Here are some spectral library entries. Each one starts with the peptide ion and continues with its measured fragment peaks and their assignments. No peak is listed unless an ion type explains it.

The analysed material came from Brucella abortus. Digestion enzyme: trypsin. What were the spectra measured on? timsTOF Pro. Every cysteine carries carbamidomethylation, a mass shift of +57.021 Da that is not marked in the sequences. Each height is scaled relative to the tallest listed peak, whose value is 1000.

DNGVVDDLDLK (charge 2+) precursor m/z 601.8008
973.522 322 <y9>
916.509 82 <y8>
817.432 1000 <y7>
799.421 29 <y7-H2O>
718.366 420 <y6>
700.354 42 <y6-H2O>
592.796 123 <parent-H2O++>
409.221 29 <y7++>
386.168 83 <b4>
375.222 107 <y3>
368.159 31 <b4-H2O>
358.173 61 <a4>
287.096 312 <b3>
230.077 89 <b2>
213.050 84 <b2-NH3>
212.069 34 <b2-H2O>
Confidence in the match: confident, 99%

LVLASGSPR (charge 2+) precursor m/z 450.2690
687.379 1000 <y7>
669.367 87 <y7-H2O>
574.293 605 <y6>
556.282 47 <y6-H2O>
503.258 414 <y5>
335.191 27 <y7-H2O++>
255.147 74 <y2-NH3>
213.160 51 <b2>
Confidence in the match: confident, 99%

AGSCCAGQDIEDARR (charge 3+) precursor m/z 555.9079
1665.713 605 <parent>
1594.671 248 <y14>
1537.648 403 <y13>
1450.624 1000 <y12>
1130.555 780 <y10>
645.797 282 <y11++>
637.282 96 <y11-NH3++>
530.266 425 <y9++>
501.753 70 <y8++>
437.721 75 <y7++>
Confidence in the match: confident, 99%